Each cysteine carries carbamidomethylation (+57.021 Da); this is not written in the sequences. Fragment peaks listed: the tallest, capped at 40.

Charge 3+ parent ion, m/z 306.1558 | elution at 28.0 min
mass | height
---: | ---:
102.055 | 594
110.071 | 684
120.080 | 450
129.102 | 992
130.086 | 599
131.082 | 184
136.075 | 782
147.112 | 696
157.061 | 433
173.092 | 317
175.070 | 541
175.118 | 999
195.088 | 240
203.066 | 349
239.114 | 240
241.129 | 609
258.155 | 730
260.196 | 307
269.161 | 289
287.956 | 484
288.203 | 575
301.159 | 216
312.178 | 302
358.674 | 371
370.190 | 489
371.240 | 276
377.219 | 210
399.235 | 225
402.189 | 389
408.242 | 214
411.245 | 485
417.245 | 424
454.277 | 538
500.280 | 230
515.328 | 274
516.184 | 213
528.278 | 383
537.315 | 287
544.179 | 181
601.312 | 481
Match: ISDM[+15.9949]GHLK, 99%
Chemical formula: C38H65N11O13S
Organism: Cricetulus griseus
Precursor neutral mass: 915.446 Da
Residues the ladder does not order: G5-H6
Fragment annotation: y1 +K 147.112, y2 +L 260.196, y4 +GH 454.277, y5 +M[+15.9949] 601.312, y5^2 301.159, y6^2 +D 358.674, y7^2 +S 402.189, y1-18 129.102, y1-17 130.086, y5-64 537.315, y5-64^2 269.161, y7-64^2 370.190, immonium H 110.071

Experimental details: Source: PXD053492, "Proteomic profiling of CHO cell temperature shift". The sample comes from Cricetulus griseus. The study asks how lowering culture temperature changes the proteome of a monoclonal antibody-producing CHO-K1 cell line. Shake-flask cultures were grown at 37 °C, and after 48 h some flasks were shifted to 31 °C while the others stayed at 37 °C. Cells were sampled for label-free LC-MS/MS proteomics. Experimental condition: strain: CHO-K1 (monoclonal antibody producing); material: cells; medium: SFM-II; treatment: temperature shift to 31 °C. Proteins were subjected to digestion with trypsin. The spectra come from Orbitrap Eclipse, and fragmentation was by HCD.